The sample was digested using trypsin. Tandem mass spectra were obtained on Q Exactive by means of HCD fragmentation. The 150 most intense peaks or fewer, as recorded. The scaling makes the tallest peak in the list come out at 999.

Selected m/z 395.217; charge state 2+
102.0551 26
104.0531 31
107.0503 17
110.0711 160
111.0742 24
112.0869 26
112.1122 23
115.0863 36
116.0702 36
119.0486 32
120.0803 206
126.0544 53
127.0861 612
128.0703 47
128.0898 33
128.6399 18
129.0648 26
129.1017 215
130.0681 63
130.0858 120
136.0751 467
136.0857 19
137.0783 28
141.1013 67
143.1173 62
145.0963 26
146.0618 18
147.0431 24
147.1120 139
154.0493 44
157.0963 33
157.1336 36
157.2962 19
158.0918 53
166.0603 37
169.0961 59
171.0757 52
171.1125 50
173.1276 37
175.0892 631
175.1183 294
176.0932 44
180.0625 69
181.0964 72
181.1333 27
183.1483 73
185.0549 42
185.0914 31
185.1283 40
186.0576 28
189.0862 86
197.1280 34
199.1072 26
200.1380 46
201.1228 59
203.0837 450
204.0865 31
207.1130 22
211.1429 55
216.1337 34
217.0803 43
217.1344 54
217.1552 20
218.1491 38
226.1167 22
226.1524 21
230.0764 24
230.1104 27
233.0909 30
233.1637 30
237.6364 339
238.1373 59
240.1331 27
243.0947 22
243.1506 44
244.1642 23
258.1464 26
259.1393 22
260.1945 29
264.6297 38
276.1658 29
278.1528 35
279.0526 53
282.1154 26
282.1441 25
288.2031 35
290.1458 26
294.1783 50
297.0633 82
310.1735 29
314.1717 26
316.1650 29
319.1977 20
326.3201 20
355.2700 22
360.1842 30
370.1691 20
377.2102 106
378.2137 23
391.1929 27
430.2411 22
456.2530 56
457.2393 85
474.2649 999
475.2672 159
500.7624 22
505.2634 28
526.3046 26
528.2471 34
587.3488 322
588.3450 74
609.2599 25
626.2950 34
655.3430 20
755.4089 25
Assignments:
- y(1), 175.1183
- y(2), 276.1658
- y(3), 377.2102
- y(4), 474.2649
- y(4)²⁺, 237.6364
- y(5), 587.3488
- y(5)²⁺, 294.1783
- b(2), 203.0837
- b(3), 316.1650
- y(1)-NH3, 158.0918
- y(2)-NH3, 259.1393
- y(3)-NH3, 360.1842
- y(4)-H2O, 456.2530
- y(4)-NH3, 457.2393
- a(2), 175.0892
- int. PT-CO, 171.1125
- int. PT-H2O, 181.0964
- int. LP-CO, 183.1483
- int. PT, 199.1072
- int. LP, 211.1429
- Imm-M, 104.0531
- Imm-R-NH3, 112.0869
- a(2) iso1, 176.0932
- b(2) iso1, 204.0865
- y(4)²⁺ iso1, 238.1373
- y(3) iso1, 378.2137
- y(4) iso1, 475.2672
Suggested sequence: AMLPTTR
Match probability: 95%
Close rivals: none in contention
Modified residues: none
Molecular formula: C33H60N10O10S
Calculated mass: 788.4215 Da
Bonds covered: 5 of 6
Precursor neutral mass: 788.419 Da